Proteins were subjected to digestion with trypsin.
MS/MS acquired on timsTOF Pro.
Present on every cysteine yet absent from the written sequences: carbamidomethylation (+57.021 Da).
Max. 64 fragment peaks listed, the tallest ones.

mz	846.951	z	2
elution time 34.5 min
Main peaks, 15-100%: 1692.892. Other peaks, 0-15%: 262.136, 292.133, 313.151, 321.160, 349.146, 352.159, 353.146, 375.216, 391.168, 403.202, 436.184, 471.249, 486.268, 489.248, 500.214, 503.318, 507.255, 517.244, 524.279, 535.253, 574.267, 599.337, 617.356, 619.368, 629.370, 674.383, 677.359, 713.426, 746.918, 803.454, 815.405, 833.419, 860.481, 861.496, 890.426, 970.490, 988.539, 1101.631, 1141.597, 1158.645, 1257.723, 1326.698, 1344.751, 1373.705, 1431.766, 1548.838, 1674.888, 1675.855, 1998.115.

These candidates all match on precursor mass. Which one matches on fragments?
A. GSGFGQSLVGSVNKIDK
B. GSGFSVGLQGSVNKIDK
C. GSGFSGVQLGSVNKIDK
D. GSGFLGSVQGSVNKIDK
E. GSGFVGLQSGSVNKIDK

Final answer: B, GSGFSVGLQGSVNKIDK.

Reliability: confident
Matched peaks: 262.136 [y(2)] | 349.146 [b(4)] | 436.184 [b(5)] | 486.268 [y(9)-NH3++] | 503.318 [y(4)] | 507.255 [a(6)] | 517.244 [b(6)-H2O] | 535.253 [b(6)] | 574.267 [b(7)-H2O] | 617.356 [y(5)] | 629.370 [y(12)++] | 803.454 [y(7)] | 815.405 [b(9)-H2O] | 833.419 [b(9)] | 860.481 [y(8)] | 890.426 [b(10)] | 988.539 [y(9)] | 1101.631 [y(10)] | 1158.645 [y(11)] | 1257.723 [y(12)] | 1344.751 [y(13)] | 1431.766 [b(15)] | 1548.838 [y(15)] | 1692.892 [parent]